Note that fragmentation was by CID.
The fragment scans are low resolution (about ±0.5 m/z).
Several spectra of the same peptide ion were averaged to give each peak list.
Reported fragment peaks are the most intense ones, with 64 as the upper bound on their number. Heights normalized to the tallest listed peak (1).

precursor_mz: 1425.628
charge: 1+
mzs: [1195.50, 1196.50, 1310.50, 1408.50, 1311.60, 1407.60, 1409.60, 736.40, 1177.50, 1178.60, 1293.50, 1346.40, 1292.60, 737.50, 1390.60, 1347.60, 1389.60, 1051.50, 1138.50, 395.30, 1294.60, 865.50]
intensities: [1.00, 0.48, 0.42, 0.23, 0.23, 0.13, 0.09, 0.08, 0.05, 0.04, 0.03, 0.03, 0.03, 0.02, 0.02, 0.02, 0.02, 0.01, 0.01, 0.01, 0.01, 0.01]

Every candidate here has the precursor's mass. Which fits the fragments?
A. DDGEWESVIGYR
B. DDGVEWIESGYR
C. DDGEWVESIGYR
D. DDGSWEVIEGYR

Option D.

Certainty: 99%
Annotation:
y6+	736.40
y10+	1195.50
y11+	1310.50
precursor-H2O+	1407.60
precursor-NH3+	1408.50
y6+ isotope	737.50
y10+ isotope	1196.50
y11+ isotope	1311.60